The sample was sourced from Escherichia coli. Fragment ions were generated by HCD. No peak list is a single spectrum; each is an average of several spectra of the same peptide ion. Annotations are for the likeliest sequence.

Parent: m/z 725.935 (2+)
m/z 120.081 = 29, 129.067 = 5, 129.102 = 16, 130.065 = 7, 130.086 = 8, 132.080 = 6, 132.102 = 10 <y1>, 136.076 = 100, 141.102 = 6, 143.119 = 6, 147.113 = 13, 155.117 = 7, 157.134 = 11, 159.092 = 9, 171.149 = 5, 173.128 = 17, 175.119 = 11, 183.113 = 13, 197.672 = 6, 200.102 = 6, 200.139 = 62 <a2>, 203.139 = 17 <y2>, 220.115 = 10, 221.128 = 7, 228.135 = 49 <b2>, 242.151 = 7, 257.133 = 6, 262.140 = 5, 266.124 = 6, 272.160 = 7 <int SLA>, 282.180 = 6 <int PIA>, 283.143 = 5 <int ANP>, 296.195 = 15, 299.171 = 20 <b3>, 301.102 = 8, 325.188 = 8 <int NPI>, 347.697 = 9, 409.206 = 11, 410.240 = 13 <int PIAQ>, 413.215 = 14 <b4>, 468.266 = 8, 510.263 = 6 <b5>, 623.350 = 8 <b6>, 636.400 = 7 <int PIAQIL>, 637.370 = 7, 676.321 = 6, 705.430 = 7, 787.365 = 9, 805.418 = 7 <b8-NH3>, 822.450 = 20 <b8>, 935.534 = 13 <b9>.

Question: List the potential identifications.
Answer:
1) NIANPIAQILSLAL (99%)

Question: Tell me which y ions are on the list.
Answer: y1 and y2.

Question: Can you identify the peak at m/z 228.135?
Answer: mz=228.135; ion=b2; description=the first 2 residues (NI), charge 1+

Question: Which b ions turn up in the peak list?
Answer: b2, b3, b4, b5, b6, b8 and b9.

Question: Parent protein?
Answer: 3-isopropylmalate dehydrogenase (leuB, P30125), residues 294 to 307.